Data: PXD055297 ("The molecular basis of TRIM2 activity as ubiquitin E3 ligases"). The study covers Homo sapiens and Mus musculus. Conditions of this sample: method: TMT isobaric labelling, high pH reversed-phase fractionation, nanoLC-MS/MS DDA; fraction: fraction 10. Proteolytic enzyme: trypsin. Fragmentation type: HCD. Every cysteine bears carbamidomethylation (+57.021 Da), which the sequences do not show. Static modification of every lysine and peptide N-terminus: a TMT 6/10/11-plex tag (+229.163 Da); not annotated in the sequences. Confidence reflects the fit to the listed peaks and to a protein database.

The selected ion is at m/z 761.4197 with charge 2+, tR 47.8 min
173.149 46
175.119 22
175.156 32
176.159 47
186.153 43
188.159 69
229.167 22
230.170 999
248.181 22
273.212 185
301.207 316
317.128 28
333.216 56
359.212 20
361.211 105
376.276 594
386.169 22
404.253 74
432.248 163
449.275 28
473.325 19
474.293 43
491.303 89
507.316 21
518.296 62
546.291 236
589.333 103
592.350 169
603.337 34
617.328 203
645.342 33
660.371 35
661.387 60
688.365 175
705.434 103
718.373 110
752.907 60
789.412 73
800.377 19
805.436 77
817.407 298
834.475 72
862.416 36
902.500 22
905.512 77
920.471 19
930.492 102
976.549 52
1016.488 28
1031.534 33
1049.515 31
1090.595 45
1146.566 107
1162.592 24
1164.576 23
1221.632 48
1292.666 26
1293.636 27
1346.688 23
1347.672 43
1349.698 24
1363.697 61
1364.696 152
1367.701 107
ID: AMNAAEITDK (0.99)
Mass error: -1.7 ppm
Share of listed intensity explained: 75%
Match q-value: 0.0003
Measured neutral mass: 1520.825 Da
Identified fragments:
230.170  cleaved tag
273.212  a_1
301.207  b_1
317.128  int(MNA)
376.276  y_1
386.169  int(NAAE)
404.253  a_2
432.248  b_2
491.303  y_2
518.296  a_3
546.291  b_3
589.333  a_4
592.350  y_3
617.328  b_4
660.371  a_5
688.365  b_5
705.434  y_4
752.907  precursor-NH3++
789.412  a_6
800.377  b_6-NH3
817.407  b_6
834.475  y_5
902.500  a_7
905.512  y_6
930.492  b_7
976.549  y_7
1031.534  b_8
1090.595  y_8
1146.566  b_9
1221.632  y_9